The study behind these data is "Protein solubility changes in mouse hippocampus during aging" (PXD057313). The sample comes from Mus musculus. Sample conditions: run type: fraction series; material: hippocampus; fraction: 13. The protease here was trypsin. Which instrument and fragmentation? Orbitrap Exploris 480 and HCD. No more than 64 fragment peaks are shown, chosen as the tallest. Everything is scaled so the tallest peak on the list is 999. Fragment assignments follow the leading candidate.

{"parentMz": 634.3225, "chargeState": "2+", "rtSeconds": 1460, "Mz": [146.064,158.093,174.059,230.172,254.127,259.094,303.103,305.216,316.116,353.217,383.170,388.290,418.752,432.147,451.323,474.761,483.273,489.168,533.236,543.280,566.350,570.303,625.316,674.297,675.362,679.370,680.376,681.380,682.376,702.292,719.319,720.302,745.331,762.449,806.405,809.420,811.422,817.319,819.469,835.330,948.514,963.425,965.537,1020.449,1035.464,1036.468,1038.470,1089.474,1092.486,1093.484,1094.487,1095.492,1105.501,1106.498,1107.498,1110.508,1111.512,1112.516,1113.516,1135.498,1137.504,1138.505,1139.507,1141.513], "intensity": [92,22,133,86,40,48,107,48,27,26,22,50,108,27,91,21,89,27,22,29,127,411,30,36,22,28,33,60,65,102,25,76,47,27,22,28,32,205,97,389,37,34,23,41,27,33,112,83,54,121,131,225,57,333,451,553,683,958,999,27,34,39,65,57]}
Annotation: 451.323 y1 +K(+304.21) | 566.350 y2 +D | 418.752 y5^2+ +GGR | 965.537 y6 +E | 483.273 y6^2+ | 174.059 b1 +(+42.01)-M | 303.103 b2 +E | 432.147 b3 +E | 489.168 b4 +G | 702.292 b6 +GR | 817.319 b7 +D | 762.449 y4-NH3 | 819.469 y5-NH3 | 948.514 y6-NH3 | 474.761 y6-NH3^2+ | 146.064 a1 | 674.297 a6 | 625.316 parent-H2O^2+ | 305.216 intact tag
Hits: {"(+42.01)-MEEGGRDK(+304.21)": "99%"}
Modified residues: acetylation on the N-terminus and a TMTpro tag on K8
Chemical formula: C45[13C]7H87N13[15N]2O19S
Calculated mass: 1266.6199 Da
Precursor error: +8.3 ppm
Species: Mus musculus